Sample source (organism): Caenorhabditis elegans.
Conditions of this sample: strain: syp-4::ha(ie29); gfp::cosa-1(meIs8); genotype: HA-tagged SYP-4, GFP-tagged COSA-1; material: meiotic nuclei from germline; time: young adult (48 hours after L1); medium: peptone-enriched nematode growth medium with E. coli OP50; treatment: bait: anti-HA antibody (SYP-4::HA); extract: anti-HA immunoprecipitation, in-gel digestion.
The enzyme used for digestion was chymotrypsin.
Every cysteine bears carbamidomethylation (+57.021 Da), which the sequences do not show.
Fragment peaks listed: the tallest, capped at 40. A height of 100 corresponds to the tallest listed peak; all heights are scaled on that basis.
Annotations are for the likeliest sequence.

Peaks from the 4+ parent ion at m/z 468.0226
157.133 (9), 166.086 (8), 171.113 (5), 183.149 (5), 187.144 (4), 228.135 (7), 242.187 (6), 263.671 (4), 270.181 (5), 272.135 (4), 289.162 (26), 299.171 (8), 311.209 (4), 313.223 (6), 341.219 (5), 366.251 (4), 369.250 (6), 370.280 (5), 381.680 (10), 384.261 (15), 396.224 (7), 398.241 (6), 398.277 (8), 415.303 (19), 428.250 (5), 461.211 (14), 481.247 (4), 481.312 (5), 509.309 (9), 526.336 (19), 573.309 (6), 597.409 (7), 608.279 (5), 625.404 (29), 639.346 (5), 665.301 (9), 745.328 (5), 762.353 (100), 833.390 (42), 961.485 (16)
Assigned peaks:
289.16  y2+
461.21  y4+
608.28  y5+
665.30  y6+
762.35  y7+
381.68  y7++
833.39  y8+
961.49  y9+
481.25  y9++
573.31  y11++
398.28  b4+
526.34  b5+
263.67  b5++
625.40  b6+
272.14  y2-NH3+
745.33  y7-NH3+
509.31  b5-NH3+
370.28  a4+
597.41  a6+
171.11  GL internal
228.14  QV internal
242.19  IK internal
270.18  VGL internal
299.17  GLQ internal
313.22  AIK internal
341.22  LQV internal
384.26  AIKA internal
398.24  VGLQ internal
ID: KVGLQVVAIKAPGFGDNR - 99%
Modifications: none
Precursor error: -1.0 ppm
Share of listed intensity explained: 83%
Bond coverage: 11 of 17
Observed mass: 1868.061 Da
Cleavage: one end was not made by the enzyme